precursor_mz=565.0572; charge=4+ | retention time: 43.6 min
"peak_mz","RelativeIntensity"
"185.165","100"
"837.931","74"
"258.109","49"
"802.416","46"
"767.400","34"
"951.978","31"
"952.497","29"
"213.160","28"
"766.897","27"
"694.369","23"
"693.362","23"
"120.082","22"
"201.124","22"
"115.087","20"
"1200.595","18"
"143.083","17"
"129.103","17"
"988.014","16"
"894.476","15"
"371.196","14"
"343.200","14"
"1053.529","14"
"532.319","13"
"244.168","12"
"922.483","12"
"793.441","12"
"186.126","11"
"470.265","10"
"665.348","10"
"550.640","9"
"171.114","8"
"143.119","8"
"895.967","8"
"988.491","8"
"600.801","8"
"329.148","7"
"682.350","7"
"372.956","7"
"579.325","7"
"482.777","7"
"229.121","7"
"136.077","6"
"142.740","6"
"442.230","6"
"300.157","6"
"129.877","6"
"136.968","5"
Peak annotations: y2 at 244.168, y5 at 694.369, y6 at 793.441, y7 at 922.483, y8 at 1053.529, y9 at 1200.595, y9 2+ at 600.801, y11 2+ at 693.362, y12 2+ at 766.897, y13 2+ at 802.416, y14 2+ at 837.931, y15 2+ at 894.476, y16 2+ at 951.978, y18 3+ at 682.350, b2 at 213.160, b5 at 470.265, y1-H2O at 129.103, a2 at 185.165, internal AA-CO at 115.087, internal AA at 143.083, internal VA-CO at 143.119, internal VA at 171.114, internal GK at 186.126, internal DI-CO at 201.124, internal DI at 229.121, internal AAD at 258.109, internal ADI at 300.157, internal AADI at 371.196, Imm-F at 120.082, Imm-Y at 136.077, y12 2+ 13C at 767.400
Shortlist:
  LVAADIAAFGKFMEVYRMPK (very high, 99%)
Modified residues: none; Chemical formula: C105H165N25O26S2; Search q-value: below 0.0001; Precursor neutral mass: 2256.200 Da

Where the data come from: Organism: Desulfofundulus sp. TPOSR. The sample: strain: TPOSR (DSM 110707); genome: GCF_011393055.1; material: cells; treatment: lactate (20 mM) as electron donor; time: mid-exponential phase. Digest: trypsin. Recorded with HCD fragmentation (instrument: Orbitrap Exploris 480).